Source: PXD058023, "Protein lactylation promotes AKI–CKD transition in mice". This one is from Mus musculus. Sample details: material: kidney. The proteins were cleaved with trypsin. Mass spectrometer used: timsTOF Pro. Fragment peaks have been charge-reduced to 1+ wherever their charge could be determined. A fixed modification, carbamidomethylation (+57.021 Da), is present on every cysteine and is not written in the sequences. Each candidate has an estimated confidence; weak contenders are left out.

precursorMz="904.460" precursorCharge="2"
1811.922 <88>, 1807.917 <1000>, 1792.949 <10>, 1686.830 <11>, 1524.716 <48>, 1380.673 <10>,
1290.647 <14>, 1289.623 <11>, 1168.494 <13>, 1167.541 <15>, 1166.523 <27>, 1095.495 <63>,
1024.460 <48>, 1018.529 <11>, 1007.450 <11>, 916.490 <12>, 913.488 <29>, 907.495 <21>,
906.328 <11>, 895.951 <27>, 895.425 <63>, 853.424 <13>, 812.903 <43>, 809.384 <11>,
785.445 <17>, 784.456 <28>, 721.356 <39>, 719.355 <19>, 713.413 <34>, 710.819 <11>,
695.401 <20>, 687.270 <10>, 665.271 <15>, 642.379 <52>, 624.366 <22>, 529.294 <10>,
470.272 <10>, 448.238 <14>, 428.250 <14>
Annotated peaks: 448.24: y4, 721.36: y7 +AMA, 895.43: y9 +SS, 1024.46: y10 +E, 1095.50: y11 +A, 1166.52: y12 +A, 1380.67: y13 +K[+86.0368], 719.36: y14++ +G, 1524.72: y15 +S, 428.25: b5, 642.38: b6 +K[+86.0368], 713.41: b7 +A, 784.46: b8 +A, 913.49: b9 +E, 1289.62: b13, 1007.45: y10-NH3, 624.37: b6-H2O, 695.40: b7-H2O, 895.95: precursor-NH3++
Peptide: ALVSGK[+86.0368]AAESSAMAATEK (90%)
Mods: hydroxyisobutyrylation on K6; Calculated monoisotopic mass: 1806.9033 Da; Share of listed intensity explained: 30%; Bonds covered: 10 of 17; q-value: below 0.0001; Protein match: NADH dehydrogenase [ubiquinone] 1 alpha subcomplex subunit 7 (Ndufa7, Q9Z1P6); Residues: 75-92; Protein's organism: Mus musculus; Measured neutral mass: 1806.905 Da; Order not fixed by the main ion series: A1-V3, A12-M13, A15-K18